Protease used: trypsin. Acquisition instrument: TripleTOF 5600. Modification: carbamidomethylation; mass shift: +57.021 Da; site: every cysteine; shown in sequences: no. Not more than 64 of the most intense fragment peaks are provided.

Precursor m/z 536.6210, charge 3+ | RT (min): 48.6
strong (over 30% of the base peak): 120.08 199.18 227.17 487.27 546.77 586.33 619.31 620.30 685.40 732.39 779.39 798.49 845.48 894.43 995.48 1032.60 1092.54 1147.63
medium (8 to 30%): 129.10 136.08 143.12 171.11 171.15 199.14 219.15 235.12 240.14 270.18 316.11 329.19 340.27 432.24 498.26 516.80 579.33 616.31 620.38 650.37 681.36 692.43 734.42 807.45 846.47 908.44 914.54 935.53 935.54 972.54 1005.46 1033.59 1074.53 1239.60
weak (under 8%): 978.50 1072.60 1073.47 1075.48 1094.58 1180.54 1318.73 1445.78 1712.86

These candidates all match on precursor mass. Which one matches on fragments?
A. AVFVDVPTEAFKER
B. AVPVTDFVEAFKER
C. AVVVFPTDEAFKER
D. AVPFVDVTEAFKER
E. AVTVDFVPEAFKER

Select C (AVVVFPTDEAFKER).

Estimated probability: 99%
Peak annotations: imm F 120.08, a2 143.12, b2 171.11, b3 270.18, y9 2+ 546.77, y4 579.33, y10 2+ 620.30, y5 650.37, y6 779.39, y7 894.43, y8 995.48, y9-H2O 1074.53, y9-NH3 1075.48, y9 1092.54, y10 1239.60